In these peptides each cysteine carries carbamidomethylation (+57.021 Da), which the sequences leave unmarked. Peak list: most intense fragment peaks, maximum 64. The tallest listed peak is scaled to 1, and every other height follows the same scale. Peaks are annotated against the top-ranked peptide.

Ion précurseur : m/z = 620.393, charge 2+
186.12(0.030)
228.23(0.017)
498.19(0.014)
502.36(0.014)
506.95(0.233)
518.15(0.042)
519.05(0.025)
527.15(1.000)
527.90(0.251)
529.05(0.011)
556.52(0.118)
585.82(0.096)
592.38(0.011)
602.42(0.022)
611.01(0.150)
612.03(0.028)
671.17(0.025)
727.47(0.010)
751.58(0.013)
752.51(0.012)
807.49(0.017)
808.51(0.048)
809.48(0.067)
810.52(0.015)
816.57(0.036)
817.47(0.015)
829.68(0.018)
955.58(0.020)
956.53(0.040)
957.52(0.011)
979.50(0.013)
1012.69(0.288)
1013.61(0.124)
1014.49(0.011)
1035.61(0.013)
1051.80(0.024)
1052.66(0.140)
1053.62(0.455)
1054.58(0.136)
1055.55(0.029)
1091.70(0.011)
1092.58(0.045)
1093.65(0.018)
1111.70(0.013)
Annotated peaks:
| m/z | ion |
|---|---|
| 502.36 | y4 |
| 816.57 | y7 +NSI |
| 1012.69 | y9 +PV |
| 506.95 | y9(2+) |
| 556.52 | y10(2+) +V |
| 817.47 | y7 isotope |
| 1013.61 | y9 isotope |
Assignment: KVPVNSIILTR (possible, 60%) / VSPADKLRIIK (unlikely, 5%)

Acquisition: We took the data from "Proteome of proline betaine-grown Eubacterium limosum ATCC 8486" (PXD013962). The material is from Eubacterium limosum. The study asks which enzymes let the human gut acetogen Eubacterium limosum demethylate proline betaine to N-methyl proline. Cells grown on defined medium with proline betaine were profiled by proteomics, and the proteomes were compared with lactate-grown cells to find the proline betaine:tetrahydrofolate methyltransferase system. Experimental condition: strain: ATCC 8486; material: cells; medium: defined medium with 50 mM proline betaine; treatment: growth substrate proline betaine. The enzyme used for digestion was trypsin. The mass spectrometer was Orbitrap Fusion. Expect fragment mass errors of up to 0.5 m/z.